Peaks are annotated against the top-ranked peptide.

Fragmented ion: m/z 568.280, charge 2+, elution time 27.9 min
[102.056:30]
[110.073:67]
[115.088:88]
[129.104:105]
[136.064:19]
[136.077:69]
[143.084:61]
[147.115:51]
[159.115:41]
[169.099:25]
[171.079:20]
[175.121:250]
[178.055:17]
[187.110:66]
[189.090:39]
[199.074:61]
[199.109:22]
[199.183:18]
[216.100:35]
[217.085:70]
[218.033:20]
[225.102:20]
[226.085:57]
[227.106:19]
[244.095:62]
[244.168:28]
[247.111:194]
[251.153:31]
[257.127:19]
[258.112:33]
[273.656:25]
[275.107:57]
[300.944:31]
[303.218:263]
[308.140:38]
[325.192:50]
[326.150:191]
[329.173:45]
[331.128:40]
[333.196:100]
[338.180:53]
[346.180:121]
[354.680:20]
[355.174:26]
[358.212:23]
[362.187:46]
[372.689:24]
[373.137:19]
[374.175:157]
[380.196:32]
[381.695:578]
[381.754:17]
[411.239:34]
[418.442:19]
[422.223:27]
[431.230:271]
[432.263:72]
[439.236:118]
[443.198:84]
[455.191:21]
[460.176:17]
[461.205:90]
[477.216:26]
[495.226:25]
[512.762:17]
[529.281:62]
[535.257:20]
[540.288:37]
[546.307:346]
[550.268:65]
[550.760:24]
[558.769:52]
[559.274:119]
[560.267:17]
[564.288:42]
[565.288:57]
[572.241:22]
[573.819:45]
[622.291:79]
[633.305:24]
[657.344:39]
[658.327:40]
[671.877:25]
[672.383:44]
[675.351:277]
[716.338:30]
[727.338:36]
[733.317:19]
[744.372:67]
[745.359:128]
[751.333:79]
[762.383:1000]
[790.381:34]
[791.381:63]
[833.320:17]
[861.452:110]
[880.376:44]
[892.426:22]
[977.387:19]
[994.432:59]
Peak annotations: y1 +R 175.121; y2 +K 303.218; y3 +E 432.263; y4 +N 546.307; y4++ 273.656; y5 +E 675.351; y5++ 338.180; y6 +S 762.383; y6++ 381.695; y7 +V 861.452; y7++ 431.230; y8++ +Y 512.762; b2 +(pyro)-QY 275.107; b3 +V 374.175; b4 +S 461.205; y4-NH3 529.281; y5-H2O 657.344; y5-NH3 658.327; y5-H2O++ 329.173; y6-H2O 744.372; y6-NH3 745.359; y6-H2O++ 372.689; y7-H2O++ 422.223; b4-H2O 443.198; b5-H2O 572.241; a2 247.111; a3 346.180; prec-H2O++ 559.274; int. VS-CO 159.115; int. VS-H2O 169.099; int. VS 187.110; int. SE-CO 189.090; int. SE-H2O 199.074; int. EN-CO 216.100; int. SE 217.085; int. EN-H2O 226.085; int. EN 244.095; int. SEN 331.128; int. ENE 373.137; int. SENE 460.176; imm(E) 102.056; imm(Y) 136.077
First choice: (pyro)-QYVSENEKR (confidence 99%)
Modifications: cyclisation to pyroglutamate on the N-terminus; Monoisotopic mass: 1134.5306 Da; Share of listed intensity explained: 68%; Bond coverage: 8 of 8; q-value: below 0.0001; Measured neutral mass: 1134.545 Da; Order not fixed by the main ion series: none

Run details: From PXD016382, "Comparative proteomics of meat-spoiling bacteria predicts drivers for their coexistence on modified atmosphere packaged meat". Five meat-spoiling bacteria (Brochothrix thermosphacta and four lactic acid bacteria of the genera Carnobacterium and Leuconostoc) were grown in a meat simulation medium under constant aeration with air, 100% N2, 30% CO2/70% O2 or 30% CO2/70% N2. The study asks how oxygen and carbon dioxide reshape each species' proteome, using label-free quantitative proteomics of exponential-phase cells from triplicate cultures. Proteolysis: trypsin. Note that the data were acquired on Q Exactive HF-X with HCD fragmentation.